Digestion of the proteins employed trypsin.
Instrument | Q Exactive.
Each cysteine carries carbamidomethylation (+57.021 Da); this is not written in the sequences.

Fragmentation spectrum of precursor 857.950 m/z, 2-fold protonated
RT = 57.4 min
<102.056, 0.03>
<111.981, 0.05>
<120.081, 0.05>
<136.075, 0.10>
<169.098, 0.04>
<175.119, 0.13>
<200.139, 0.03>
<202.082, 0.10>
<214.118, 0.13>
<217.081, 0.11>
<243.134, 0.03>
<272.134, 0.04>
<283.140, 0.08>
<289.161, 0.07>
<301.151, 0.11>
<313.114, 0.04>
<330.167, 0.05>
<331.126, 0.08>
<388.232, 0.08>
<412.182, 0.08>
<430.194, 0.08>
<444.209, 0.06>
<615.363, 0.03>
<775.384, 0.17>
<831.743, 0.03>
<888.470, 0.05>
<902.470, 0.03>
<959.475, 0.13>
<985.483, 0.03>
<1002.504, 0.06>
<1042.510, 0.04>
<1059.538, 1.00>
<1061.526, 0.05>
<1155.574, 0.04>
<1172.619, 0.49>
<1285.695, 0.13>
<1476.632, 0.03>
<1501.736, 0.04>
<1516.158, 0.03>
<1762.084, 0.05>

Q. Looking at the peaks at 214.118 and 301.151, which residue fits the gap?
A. Spacing 87.033 -> serine (S), residue mass 87.032.

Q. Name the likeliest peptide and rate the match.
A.
  VNSELIGNLCNLVNR - 99%

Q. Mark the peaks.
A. 175.12 (y1+), 289.16 (y2+), 388.23 (y3+), 615.36 (y5+), 775.38 (y6+), 888.47 (y7+), 1002.50 (y8+), 1059.54 (y9+), 1172.62 (y10+), 1285.70 (y11+), 214.12 (b2+), 301.15 (b3+), 430.19 (b4+), 272.13 (y2-NH3+), 985.48 (y8-NH3+), 1042.51 (y9-NH3+), 1155.57 (y10-NH3+), 283.14 (b3-H2O+), 412.18 (b4-H2O+), 202.08 (int NS), 217.08 (int SE), 243.13 (int EL), 313.11 (int NSE-H2O), 330.17 (int SEL), 331.13 (int NSE), 444.21 (int NSEL), 102.06 (immonium E)